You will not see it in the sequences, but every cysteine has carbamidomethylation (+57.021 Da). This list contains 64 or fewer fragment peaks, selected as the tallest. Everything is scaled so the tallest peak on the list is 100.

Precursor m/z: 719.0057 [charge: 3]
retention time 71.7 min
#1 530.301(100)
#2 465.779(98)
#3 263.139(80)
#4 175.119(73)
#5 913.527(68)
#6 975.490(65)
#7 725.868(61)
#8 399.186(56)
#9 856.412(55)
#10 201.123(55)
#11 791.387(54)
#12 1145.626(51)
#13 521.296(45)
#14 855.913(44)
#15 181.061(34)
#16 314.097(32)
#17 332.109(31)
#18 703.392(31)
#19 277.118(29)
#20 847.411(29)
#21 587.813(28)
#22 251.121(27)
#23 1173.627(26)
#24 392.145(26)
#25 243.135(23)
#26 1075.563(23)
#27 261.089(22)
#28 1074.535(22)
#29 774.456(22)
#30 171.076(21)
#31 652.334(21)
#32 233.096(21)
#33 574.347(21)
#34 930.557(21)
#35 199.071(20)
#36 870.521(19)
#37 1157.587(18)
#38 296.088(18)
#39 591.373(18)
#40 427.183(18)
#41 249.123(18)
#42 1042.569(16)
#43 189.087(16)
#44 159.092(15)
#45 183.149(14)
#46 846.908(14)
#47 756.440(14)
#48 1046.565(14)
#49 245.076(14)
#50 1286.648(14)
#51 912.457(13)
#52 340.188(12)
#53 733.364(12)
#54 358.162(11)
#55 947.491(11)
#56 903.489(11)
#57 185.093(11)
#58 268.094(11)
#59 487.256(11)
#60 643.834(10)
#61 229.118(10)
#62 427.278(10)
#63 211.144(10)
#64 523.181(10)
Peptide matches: {"ESDIEMFEDEPIEFIRR": "very high"}
Matched intensity: 69% | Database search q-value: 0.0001 | Protein match: Importin alpha re-exporter (MMYC01_202477, A0A175WC40)
Peak annotations: 175.119 (y1+) | 591.373 (y4+) | 930.557 (y7+) | 465.779 (y7++) | 530.301 (y8++) | 587.813 (y9++) | 652.334 (y10++) | 725.868 (y11++) | 791.387 (y12++) | 855.913 (y13++) | 912.457 (y14++) | 332.109 (b3+) | 427.278 (y3-NH3+) | 574.347 (y4-NH3+) | 703.392 (y5-NH3+) | 913.527 (y7-NH3+) | 1042.569 (y8-NH3+) | 521.296 (y8-H2O++) | 1157.587 (y9-NH3+) | 1286.648 (y10-NH3+) | 846.908 (y13-H2O++) | 199.071 (b2-H2O+) | 314.097 (b3-H2O+) | 427.183 (b4-H2O+) | 189.087 (a2+) | 183.149 (int PI-CO) | 201.123 (int DI-CO) | 211.144 (int PI) | 229.118 (int DI) | 233.096 (int EM-CO) | 243.135 (int IE) | 245.076 (int ED) | 249.123 (int FE-CO) | 261.089 (int EM) | 277.118 (int FE) | 340.188 (int EPI) | 358.162 (int DIE) | 392.145 (int FED) | 487.256 (int PIEF) | 756.440 (int PIEFIR) | 847.411 (y13-H2O++ iso1) | 856.412 (y13++ iso1)

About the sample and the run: The analysed material came from Madurella mycetomatis. Recorded for this sample: strain: MM55; material: mycelia; treatment: iron limitation; time: 7 days; medium: iron-deplete yeast nitrogen base with glucose and glutamine, pH 6.5; extract: SDS lysate, FASP tryptic digest. The protease here was trypsin. Mass spectrometer Q Exactive, fragmentation HCD.